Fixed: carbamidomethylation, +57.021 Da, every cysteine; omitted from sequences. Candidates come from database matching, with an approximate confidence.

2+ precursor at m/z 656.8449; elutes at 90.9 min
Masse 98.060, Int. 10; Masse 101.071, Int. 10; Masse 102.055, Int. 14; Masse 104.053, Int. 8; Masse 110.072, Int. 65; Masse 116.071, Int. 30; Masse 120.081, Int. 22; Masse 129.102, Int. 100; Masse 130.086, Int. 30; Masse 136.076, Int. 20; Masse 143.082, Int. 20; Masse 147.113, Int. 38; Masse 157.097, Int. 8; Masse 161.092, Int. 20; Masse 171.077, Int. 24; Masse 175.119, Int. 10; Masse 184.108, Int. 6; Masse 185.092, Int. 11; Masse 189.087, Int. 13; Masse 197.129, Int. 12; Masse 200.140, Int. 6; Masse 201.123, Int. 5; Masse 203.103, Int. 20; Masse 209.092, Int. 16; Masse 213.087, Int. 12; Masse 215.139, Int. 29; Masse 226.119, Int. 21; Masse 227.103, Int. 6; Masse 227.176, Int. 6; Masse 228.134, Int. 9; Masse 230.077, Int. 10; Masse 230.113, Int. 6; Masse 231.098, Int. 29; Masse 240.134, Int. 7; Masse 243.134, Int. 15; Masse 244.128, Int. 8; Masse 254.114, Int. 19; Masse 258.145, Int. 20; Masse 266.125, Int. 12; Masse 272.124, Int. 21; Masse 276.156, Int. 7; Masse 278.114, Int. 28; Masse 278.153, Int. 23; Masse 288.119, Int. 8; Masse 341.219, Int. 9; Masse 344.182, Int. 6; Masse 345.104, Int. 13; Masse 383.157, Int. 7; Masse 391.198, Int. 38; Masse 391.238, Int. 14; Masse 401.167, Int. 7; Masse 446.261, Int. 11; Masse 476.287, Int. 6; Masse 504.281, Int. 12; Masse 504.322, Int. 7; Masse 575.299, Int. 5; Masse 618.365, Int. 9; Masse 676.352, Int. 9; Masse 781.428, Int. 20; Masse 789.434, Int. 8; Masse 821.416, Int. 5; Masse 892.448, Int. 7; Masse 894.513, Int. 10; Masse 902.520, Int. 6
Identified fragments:
y(1)-H2O: 129.102
y(1): 147.113
internal IYN: 391.198
y(1)-NH3: 130.086
b(2)-H2O: 171.077
y(2): 278.153
b(3)-H2O: 272.124
immonium Y: 136.076
a(2): 161.092
y(6): 781.428
y(3): 391.238
immonium E: 102.055
b(2): 189.087
internal IYNL: 504.281
y(7): 894.513
y(5): 618.365
internal NLL: 341.219
immonium M: 104.053
b(4)-H2O: 401.167
y(4): 504.322
internal TEI: 344.182
Possible identities: {"STTEIYNLLMK": "very strong, 99%"}
PTMs: none
Elemental formula: C58H97N13O19S
Theoretical neutral mass: 1311.6744 Da
Backbone bonds with an ion: 8 of 10
Precursor neutral mass: 1311.675 Da
Specificity: one end was not made by the enzyme

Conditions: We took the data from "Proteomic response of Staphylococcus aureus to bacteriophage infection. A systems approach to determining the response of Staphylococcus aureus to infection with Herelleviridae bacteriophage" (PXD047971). The sample under study is from Staphylococcus aureus. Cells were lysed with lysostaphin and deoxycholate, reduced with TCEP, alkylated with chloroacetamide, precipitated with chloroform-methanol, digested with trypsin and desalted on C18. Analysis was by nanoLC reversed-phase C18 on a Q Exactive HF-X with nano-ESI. Sample conditions: strain: SA191REV (sequence type 239); material: cells; medium: LB. Protein cleavage by trypsin.